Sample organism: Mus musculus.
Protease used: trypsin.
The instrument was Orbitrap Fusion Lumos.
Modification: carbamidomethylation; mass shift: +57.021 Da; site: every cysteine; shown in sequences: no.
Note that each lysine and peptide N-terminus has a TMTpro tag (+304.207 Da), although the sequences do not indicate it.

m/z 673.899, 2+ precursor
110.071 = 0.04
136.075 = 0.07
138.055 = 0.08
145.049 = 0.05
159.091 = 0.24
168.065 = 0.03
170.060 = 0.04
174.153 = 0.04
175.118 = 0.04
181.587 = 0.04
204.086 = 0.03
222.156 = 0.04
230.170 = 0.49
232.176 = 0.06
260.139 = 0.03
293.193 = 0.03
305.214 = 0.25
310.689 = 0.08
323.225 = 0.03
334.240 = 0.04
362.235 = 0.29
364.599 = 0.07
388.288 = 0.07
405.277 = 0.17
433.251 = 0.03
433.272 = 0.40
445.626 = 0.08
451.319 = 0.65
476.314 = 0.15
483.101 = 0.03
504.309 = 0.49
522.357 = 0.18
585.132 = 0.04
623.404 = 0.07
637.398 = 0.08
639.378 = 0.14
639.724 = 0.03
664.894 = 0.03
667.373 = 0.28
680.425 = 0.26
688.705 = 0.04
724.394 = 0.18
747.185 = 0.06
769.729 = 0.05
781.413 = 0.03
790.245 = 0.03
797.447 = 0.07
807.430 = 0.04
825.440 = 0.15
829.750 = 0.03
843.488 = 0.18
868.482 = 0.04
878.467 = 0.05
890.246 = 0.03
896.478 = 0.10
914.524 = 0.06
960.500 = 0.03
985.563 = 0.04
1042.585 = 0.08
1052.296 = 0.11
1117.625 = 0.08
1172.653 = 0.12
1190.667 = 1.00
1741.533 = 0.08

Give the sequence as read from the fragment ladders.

The 2+ precursor at m/z 673.899 corresponds to a neutral mass of 1345.783 Da.

Beginning at water plus a proton (19.018), read the y ions from the C-terminus:
y1 451.319: +432.301 = K(+304.21)
y2 522.357: +71.038 = A
y3 623.404: +101.047 = T
y4 680.425: +57.021 = G
y5 843.488: +163.063 = Y
y6 914.524: +71.036 = A
y7 985.563: +71.039 = A
The last y ion falls 361.23 short of MH+, which corresponds to G with the terminal +304.21

Beginning at a proton (1.007), read the b ions from the N-terminus:
b1 362.235: +361.228 = G with the terminal +304.21
b2 433.272: +71.037 = A
b3 504.309: +71.037 = A
b4 667.373: +163.064 = Y
b5 724.394: +57.021 = G
b6 825.440: +101.046 = T
b7 896.478: +71.038 = A
Between the last b ion and the whole peptide (MH+ - H2O): 432.30 = K(+304.21)

For the matched peptide, GAAYGTAK, the calculated mass is 1345.785 Da.

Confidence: 0.99
Labelled peaks:
* 451.319 = y(1)
* 504.309 = b(3)
* 433.272 = b(2)
* 362.235 = b(1)
* 667.373 = b(4)
* 680.425 = y(4)
* 305.214 = cleaved tag
* 724.394 = b(5)
* 843.488 = y(5)
* 522.357 = y(2)
* 405.277 = a(2)
* 476.314 = a(3)
* 825.440 = b(6)
* 639.378 = a(4)
* 896.478 = b(7)
* 136.075 = immonium Y
* 797.447 = a(6)
* 623.404 = y(3)
* 914.524 = y(6)
* 878.467 = b(7)-H2O
* 985.563 = y(7)
* 807.430 = b(6)-H2O
* 868.482 = a(7)
* 334.240 = a(1)
* 664.894 = prec-H2O^2